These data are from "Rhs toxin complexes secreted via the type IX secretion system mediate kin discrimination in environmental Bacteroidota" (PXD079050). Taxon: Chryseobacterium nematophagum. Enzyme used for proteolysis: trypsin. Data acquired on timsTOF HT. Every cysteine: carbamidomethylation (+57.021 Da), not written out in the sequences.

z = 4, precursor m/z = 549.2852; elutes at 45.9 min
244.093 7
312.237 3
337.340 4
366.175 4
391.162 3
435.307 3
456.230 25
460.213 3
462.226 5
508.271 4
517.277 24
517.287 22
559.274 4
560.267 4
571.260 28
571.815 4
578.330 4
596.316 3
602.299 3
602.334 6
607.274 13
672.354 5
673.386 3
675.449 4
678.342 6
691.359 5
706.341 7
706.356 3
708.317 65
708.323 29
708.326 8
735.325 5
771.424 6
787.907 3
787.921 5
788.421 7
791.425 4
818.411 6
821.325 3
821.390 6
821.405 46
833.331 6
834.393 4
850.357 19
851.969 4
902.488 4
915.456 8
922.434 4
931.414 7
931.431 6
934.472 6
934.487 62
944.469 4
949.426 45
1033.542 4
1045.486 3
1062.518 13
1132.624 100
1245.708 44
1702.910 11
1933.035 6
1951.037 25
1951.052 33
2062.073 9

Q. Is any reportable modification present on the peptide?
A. No, there is none to report.

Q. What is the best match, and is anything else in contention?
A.
* DQFTKDDVIVVLLHDHGSR, near certain, 99%

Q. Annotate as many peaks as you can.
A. 244.093 is b2, 366.175 is int(LHD), 391.162 is b3, 456.230 is y4, 508.271 is y9-H2O++, 517.277 is y9++, 571.260 is y5, 602.299 is b5-H2O, 708.317 is y6, 735.325 is b6, 787.921 is y14++, 788.421 is y14++ isotope, 821.405 is y7, 833.331 is b7-NH3, 850.357 is b7, 851.969 is y15++, 902.488 is y16++, 931.414 is b8-H2O, 934.487 is y8, 949.426 is b8, 1033.542 is y9, 1045.486 is b9-NH3, 1062.518 is b9, 1132.624 is y10, 1245.708 is y11, 1702.910 is y15, 1933.035 is y17-H2O, 1951.037 is y17, 2062.073 is y18-NH3

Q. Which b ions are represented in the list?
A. b2, b3, b6, b7, b8 and b9.

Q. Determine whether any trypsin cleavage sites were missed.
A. Yes; the enzyme missed 1, after K5.